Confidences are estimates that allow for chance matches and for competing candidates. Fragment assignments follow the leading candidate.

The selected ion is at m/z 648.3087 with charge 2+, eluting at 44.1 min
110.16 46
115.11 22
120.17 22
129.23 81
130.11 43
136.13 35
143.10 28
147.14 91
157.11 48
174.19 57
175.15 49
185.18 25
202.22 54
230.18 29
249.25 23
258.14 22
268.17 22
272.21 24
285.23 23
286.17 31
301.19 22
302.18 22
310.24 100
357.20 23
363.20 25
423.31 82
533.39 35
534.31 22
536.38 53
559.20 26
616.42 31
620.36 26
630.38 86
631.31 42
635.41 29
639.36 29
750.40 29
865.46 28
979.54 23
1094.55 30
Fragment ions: y2 at 310.24, y1 at 147.14, y3 at 423.31, y1-H2O at 129.23, a2 at 174.19, b2 at 202.22, y4 at 536.38, Imm-Y at 136.13, y9 at 1094.55, y5 at 635.41, y6 at 750.40, precursor-H2O++ at 639.36, y7 at 865.46, b2-NH3 at 185.18, y8 at 979.54
Sequence: NSDNDDVILYK
Reliability: 0.99
Not ruled out: nothing close
Chemical formula: C55H86N14O22; Monoisotopic mass: 1294.6041 Da; Intensity explained: 49%; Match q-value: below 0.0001; Precursor neutral mass: 1294.603 Da; Residues the ladder does not order: N1-S2

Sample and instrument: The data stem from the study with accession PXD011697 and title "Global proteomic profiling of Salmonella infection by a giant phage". Experimental condition: organism: Salmonella enterica serovar Typhimurium; material: cells; medium: M9CA medium with glucose. Digestion: trypsin. MS/MS acquired on Orbitrap Fusion Lumos. Expect fragment mass errors of up to 0.5 m/z.